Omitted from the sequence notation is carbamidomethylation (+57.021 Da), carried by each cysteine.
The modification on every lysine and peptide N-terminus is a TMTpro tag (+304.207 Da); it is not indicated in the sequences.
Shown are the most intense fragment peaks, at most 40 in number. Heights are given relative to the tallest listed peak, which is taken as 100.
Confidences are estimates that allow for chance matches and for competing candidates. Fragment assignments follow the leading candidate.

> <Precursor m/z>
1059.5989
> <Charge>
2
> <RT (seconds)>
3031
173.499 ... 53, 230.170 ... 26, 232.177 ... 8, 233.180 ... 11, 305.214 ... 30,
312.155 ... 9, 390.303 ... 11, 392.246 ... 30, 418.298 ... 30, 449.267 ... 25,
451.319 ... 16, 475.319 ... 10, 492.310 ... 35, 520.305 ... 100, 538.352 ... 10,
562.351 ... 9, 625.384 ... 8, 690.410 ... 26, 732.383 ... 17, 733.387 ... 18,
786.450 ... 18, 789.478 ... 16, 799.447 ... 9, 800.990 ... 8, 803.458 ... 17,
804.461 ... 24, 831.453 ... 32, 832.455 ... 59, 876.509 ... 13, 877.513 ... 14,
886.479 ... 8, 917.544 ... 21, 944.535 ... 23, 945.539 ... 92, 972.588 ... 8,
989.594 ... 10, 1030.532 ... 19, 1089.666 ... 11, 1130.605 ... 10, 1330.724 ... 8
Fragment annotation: 451.319 y1+; 538.352 y2+; 625.384 y3+; 799.447 y5+; 886.479 y6+; 1030.532 y8+; 418.298 b1+; 475.319 b2+; 562.351 b3+; 690.410 b4+; 789.478 b5+; 876.509 b6+; 989.594 b7+; 390.303 a1+; 305.214 intact tag; 877.513 b6+ isotope
Top hit: LGSQVSLVSGSSSSSK
How sure: 0.99
Modified residues: only the fixed ones; Chemical formula: C77[13C]14H158N20[15N]4O32; Monoisotopic mass: 2117.1825 Da; Mass error: +0.3 ppm; Matched intensity: 27%; Backbone bonds with an ion: 13 of 15; Order not fixed by the main ion series: S9-G10

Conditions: The analysed material came from Rattus norvegicus. Sample details: material: whole brain. Cleavage enzyme: trypsin. Setup: Orbitrap Fusion, HCD.